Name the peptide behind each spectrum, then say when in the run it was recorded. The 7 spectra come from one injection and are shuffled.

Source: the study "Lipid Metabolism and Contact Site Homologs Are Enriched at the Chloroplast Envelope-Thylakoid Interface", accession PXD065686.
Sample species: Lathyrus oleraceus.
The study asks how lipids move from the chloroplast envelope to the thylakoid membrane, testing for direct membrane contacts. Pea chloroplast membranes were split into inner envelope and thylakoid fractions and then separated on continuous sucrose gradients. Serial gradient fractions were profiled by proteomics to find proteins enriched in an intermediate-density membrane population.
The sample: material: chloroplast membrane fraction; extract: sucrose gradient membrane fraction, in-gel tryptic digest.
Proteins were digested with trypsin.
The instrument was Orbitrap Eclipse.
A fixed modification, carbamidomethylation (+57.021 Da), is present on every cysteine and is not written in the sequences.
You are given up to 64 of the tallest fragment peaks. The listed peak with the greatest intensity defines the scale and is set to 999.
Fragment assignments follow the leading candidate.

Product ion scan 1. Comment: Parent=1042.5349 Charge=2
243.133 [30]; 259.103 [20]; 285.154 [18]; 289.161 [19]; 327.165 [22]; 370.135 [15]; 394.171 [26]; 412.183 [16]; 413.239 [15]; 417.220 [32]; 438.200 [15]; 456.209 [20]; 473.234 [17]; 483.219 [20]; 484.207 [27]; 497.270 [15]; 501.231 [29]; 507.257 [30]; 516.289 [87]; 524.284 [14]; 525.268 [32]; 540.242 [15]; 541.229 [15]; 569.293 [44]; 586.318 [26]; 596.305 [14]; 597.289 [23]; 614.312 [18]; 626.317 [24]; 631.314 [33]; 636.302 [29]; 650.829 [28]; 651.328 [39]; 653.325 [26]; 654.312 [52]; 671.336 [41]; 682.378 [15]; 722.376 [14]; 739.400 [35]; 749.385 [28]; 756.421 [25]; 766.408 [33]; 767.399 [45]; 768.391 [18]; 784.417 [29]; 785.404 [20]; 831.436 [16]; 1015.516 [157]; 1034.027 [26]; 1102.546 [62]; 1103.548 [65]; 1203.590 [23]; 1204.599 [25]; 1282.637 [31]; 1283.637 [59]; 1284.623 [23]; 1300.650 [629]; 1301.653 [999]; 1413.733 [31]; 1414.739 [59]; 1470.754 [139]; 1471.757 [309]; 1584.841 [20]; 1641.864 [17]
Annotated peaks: 289.161 y2+ | 417.220 y3+ | 516.289 y4+ | 631.314 y5+ | 831.436 y7+ | 1015.516 y9+ | 1102.546 y10+ | 1203.590 y11+ | 1300.650 y12+ | 650.829 y12++ | 1413.733 y13+ | 1470.754 y14+ | 243.133 b2+ | 501.231 b5+ | 614.312 b6+ | 671.336 b7+ | 784.417 b8+ | 1282.637 y12-H2O+ | 483.219 b5-H2O+ | 484.207 b5-NH3+ | 596.305 b6-H2O+ | 597.289 b6-NH3+ | 653.325 b7-H2O+ | 654.312 b7-NH3+ | 766.408 b8-H2O+ | 767.399 b8-NH3+ | 473.234 a5+ | 586.318 a6+ | 756.421 a8+ | 1034.027 precursor-NH3++ | 259.103 int SNG | 285.154 int NGI | 651.328 y12++ isotope | 1103.548 y10+ isotope | 1204.599 y11+ isotope | 1301.653 y12+ isotope
Peptide call: LESNGIGLPTSPSSLDVQNR
ID confidence: high
Also possible: none
Elution time: 75.3 minutes

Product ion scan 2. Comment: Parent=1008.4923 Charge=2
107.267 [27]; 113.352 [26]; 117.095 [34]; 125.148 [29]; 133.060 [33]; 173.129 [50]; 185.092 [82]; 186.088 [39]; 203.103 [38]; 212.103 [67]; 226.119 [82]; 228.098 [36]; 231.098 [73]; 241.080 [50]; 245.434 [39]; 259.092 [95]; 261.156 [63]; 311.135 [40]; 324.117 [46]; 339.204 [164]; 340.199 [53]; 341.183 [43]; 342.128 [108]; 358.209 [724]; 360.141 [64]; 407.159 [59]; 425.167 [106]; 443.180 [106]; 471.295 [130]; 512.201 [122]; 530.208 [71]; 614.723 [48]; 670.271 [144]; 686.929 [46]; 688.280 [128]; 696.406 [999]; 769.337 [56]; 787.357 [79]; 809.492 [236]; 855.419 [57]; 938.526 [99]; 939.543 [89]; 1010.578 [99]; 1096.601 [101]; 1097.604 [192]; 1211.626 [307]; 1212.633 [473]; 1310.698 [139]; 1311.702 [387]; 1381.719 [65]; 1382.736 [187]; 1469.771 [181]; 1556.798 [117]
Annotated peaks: 261.156 y2+ | 358.209 y3+ | 471.295 y4+ | 696.406 y6+ | 809.492 y7+ | 938.526 y8+ | 1096.601 y10+ | 1211.626 y11+ | 1310.698 y12+ | 259.092 b2+ | 360.141 b3+ | 340.199 y3-H2O+ | 341.183 y3-NH3+ | 241.080 b2-H2O+ | 342.128 b3-H2O+ | 443.180 b4-H2O+ | 530.208 b5-H2O+ | 688.280 b7-H2O+ | 787.357 b8-H2O+ | 231.098 a2+ | 185.092 int TT-H2O | 203.103 int TT | 212.103 int PN | 226.119 int PQ | 339.204 int LPQ
Peptide call: EETTSSAVDSAELPQLPNK
ID confidence: high
Also possible: none
Elution time: 65.6 minutes

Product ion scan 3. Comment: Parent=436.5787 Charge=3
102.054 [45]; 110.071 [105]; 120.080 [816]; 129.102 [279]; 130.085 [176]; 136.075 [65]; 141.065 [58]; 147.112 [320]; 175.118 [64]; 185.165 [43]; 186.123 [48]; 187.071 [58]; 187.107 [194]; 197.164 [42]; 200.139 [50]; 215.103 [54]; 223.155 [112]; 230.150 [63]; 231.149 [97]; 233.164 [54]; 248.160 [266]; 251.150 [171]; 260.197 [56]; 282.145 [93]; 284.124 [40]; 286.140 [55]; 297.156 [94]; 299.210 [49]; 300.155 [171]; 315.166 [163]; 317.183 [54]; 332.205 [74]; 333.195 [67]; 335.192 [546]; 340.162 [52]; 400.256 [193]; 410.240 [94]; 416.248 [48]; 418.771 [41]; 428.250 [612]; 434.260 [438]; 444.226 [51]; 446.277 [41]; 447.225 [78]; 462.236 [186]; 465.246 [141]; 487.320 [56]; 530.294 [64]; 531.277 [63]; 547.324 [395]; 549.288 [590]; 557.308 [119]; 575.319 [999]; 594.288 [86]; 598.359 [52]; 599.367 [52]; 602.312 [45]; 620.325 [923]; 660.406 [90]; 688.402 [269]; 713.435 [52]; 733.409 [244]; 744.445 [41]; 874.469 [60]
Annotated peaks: 147.112 y1+ | 248.160 y2+ | 335.192 y3+ | 434.260 y4+ | 549.288 y5+ | 620.325 y6+ | 733.409 y7+ | 186.123 b2+ | 315.166 b3+ | 428.250 b4+ | 575.319 b5+ | 688.402 b6+ | 874.469 b8+ | 129.102 y1-H2O+ | 130.085 y1-NH3+ | 230.150 y2-H2O+ | 317.183 y3-H2O+ | 416.248 y4-H2O+ | 531.277 y5-H2O+ | 602.312 y6-H2O+ | 297.156 b3-H2O+ | 410.240 b4-H2O+ | 557.308 b5-H2O+ | 400.256 a4+ | 547.324 a5+ | 660.406 a6+ | 187.071 int GE | 187.107 int VS | 215.103 int DV | 282.145 int GEI-H2O | 286.140 int ADV | 300.155 int GEI | 447.225 int GEIF | 102.054 Imm-E | 120.080 Imm-F
Peptide call: KGEIFLADVSTK
ID confidence: high
Also possible: none
Elution time: 51.0 minutes

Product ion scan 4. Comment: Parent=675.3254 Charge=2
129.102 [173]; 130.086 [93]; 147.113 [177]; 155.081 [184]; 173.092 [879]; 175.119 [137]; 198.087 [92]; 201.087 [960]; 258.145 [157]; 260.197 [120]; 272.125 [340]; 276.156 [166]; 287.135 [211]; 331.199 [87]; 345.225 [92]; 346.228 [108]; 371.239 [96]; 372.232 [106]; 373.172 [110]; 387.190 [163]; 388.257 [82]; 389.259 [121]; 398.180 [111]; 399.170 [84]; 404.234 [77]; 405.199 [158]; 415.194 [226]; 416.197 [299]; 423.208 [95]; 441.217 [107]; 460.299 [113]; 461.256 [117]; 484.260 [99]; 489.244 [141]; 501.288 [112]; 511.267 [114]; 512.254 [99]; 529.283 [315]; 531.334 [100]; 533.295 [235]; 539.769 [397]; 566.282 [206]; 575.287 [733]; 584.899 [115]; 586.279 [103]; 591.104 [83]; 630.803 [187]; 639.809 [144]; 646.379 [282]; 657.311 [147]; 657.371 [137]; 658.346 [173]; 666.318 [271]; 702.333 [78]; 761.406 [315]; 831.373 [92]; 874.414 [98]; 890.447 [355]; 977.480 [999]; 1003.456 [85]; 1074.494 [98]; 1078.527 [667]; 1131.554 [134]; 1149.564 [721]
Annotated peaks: 147.113 y1+ | 276.156 y2+ | 405.199 y3+ | 533.295 y4+ | 646.379 y5+ | 761.406 y6+ | 890.447 y7+ | 977.480 y8+ | 489.244 y8++ | 1078.527 y9+ | 539.769 y9++ | 1149.564 y10+ | 575.287 y10++ | 639.809 y11++ | 201.087 b2+ | 272.125 b3+ | 373.172 b4+ | 1074.494 b10+ | 129.102 y1-H2O+ | 130.086 y1-NH3+ | 258.145 y2-H2O+ | 387.190 y3-H2O+ | 1131.554 y10-H2O+ | 566.282 y10-H2O++ | 630.803 y11-H2O++ | 173.092 a2+ | 666.318 precursor-H2O++
Peptide call: AEATSEDLKEEK
ID confidence: high
Also possible: none
Elution time: 13.3 minutes

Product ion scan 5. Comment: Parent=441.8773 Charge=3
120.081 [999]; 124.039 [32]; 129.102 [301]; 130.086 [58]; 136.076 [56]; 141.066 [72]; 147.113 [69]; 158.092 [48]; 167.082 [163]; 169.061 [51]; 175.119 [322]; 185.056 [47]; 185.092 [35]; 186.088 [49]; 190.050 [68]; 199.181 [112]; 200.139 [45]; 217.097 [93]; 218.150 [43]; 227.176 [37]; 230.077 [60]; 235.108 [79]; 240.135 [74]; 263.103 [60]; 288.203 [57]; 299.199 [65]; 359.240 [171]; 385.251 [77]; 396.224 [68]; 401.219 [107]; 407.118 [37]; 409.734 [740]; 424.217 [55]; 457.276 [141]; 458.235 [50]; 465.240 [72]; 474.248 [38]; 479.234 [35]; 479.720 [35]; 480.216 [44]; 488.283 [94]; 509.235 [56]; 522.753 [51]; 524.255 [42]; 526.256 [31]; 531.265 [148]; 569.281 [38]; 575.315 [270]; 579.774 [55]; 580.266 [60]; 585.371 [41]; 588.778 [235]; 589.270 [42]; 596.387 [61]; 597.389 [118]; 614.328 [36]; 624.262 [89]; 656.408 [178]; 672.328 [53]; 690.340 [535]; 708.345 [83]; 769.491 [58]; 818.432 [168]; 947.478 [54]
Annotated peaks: 175.119 y1+ | 288.203 y2+ | 359.240 y3+ | 488.283 y4+ | 575.315 y5+ | 690.340 y6+ | 818.432 y7+ | 947.478 y8+ | 474.248 y8++ | 531.265 y9++ | 588.778 y10++ | 263.103 b2+ | 158.092 y1-NH3+ | 672.328 y6-H2O+ | 465.240 y8-H2O++ | 522.753 y9-NH3++ | 579.774 y10-H2O++ | 580.266 y10-NH3++ | 235.108 a2+ | 230.077 int DN | 120.081 Imm-F
Peptide call: FDNEKDSEAIR
ID confidence: high
Also possible: none
Elution time: 16.3 minutes

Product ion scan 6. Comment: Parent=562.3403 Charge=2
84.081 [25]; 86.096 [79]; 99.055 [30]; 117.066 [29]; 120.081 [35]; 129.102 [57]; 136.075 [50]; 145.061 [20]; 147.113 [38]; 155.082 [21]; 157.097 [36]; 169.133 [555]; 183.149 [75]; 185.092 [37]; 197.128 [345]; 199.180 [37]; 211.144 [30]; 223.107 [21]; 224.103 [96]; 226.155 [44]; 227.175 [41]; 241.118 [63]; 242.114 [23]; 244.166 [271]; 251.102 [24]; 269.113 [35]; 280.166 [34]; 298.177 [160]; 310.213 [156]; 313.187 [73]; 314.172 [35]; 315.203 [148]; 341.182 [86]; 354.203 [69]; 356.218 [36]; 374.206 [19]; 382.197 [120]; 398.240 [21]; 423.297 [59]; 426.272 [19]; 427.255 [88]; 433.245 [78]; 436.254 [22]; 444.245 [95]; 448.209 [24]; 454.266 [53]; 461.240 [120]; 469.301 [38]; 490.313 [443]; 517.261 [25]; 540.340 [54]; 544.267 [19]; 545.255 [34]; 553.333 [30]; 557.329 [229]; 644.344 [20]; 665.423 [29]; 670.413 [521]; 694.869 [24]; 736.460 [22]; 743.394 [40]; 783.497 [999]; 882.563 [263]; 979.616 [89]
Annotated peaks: 147.113 y1+ | 244.166 y2+ | 315.203 y3+ | 444.245 y4+ | 557.329 y5+ | 670.413 y6+ | 783.497 y7+ | 882.563 y8+ | 979.616 y9+ | 490.313 y9++ | 145.061 b2+ | 242.114 b3+ | 341.182 b4+ | 454.266 b5+ | 129.102 y1-H2O+ | 226.155 y2-H2O+ | 298.177 y3-NH3+ | 224.103 b3-H2O+ | 436.254 b5-H2O+ | 117.066 a2+ | 313.187 a4+ | 426.272 a5+ | 553.333 precursor-H2O++ | 157.097 int SP-CO | 169.133 int PV-CO | 185.092 int SP | 197.128 int PV | 199.180 int II-CO | 227.175 int II | 310.213 int PVI | 314.172 int IEA | 356.218 int IIE | 423.297 int PVII | 427.255 int IIEA | 469.301 int IIIE | 665.423 int PVIIIE | 84.081 Imm-K-NH3 | 86.096 Imm-L/I
Peptide call: GSPVIIIEAPK
ID confidence: high
Also possible: none
Elution time: 63.0 minutes

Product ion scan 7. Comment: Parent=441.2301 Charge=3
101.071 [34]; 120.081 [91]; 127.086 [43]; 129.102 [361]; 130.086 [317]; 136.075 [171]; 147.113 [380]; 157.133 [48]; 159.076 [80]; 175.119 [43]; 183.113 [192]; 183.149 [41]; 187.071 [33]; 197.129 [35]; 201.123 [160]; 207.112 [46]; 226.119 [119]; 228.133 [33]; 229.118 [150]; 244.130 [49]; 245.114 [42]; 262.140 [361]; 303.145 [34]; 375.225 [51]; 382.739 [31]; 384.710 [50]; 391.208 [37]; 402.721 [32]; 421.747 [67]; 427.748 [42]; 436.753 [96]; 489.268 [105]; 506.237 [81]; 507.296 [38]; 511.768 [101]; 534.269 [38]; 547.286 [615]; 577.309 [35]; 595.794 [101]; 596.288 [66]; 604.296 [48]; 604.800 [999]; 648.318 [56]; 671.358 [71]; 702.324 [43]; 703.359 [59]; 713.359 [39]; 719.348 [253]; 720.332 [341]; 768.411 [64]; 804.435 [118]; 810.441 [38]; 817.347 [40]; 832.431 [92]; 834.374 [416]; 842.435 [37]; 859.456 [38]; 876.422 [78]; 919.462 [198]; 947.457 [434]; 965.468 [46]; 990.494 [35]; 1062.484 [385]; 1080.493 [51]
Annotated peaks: 147.113 y1+ | 262.140 y2+ | 375.225 y3+ | 489.268 y4+ | 604.296 y5+ | 703.359 y6+ | 859.456 y7+ | 511.768 y8++ | 547.286 y9++ | 604.800 y10++ | 229.118 b2+ | 947.457 b8+ | 129.102 y1-H2O+ | 130.086 y1-NH3+ | 244.130 y2-H2O+ | 245.114 y2-NH3+ | 842.435 y7-NH3+ | 595.794 y10-H2O++ | 596.288 y10-NH3++ | 201.123 a2+ | 919.462 a8+ | 159.076 int DA-CO | 187.071 int DA | 228.133 int NL | 391.208 int AYR | 506.237 int DAYR | 534.269 int YRVD | 136.075 Imm-Y
Peptide call: LDAYRVDNLDK
ID confidence: high
Also possible: none
Elution time: 38.0 minutes